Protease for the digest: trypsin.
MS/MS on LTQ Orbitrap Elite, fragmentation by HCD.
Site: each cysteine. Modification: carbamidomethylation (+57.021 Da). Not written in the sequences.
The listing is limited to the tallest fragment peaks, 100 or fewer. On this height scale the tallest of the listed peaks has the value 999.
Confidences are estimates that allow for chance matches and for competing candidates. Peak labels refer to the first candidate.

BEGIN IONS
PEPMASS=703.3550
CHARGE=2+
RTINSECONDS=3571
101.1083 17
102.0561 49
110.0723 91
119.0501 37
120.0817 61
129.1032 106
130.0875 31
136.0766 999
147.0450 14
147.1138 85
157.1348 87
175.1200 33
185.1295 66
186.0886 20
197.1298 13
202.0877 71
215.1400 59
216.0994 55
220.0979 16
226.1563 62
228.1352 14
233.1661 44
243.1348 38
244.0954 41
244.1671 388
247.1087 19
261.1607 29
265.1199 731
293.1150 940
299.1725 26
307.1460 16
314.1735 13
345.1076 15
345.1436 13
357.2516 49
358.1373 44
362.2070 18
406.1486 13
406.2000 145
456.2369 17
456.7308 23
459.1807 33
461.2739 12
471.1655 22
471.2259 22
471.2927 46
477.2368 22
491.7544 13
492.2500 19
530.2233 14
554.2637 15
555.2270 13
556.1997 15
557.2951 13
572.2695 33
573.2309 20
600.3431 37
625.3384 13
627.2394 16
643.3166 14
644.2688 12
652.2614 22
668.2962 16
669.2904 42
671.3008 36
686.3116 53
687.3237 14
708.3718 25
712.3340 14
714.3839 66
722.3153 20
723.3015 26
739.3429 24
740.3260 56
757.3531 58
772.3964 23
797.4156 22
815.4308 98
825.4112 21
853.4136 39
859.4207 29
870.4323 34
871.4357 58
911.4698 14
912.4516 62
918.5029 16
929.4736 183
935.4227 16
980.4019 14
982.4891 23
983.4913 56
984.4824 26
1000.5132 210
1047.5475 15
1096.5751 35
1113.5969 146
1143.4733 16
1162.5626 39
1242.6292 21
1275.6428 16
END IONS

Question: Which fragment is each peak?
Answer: {"immonium K": 101.1083, "immonium E": 102.0561, "y1-H2O": 129.1032, "y1-NH3": 130.0875, "immonium Y": 136.0766, "y1": 147.1138, "internal LA-CO": 157.1348, "internal LA": 185.1295, "internal AN": 186.0886, "internal EL-CO": 215.1400, "internal NT": 216.0994, "y2-H2O": 226.1563, "internal NL": 228.1352, "internal EL": 243.1348, "internal NE": 244.0954, "y2": 244.1671, "a2": 265.1199, "b2": 293.1150, "internal LAN": 299.1725, "internal ELA": 314.1735, "internal TNE": 345.1436, "y3": 357.2516, "internal NEN": 358.1373, "b3": 406.2000, "y8-H2O^2": 456.2369, "y8-NH3^2": 456.7308, "internal NENL": 471.2259, "y4": 471.2927, "b4": 477.2368, "y9-H2O^2": 491.7544, "y9-NH3^2": 492.2500, "y5": 600.3431, "y6": 714.3839, "y7-H2O": 797.4156, "y7": 815.4308, "y8-H2O": 911.4698, "y8-NH3": 912.4516, "y8": 929.4736, "b8": 935.4227, "y9-NH3": 983.4913, "y9": 1000.5132, "y10-NH3": 1096.5751, "y10": 1113.5969, "y11": 1242.6292}

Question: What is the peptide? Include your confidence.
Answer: YELANTNENLPK [0.99]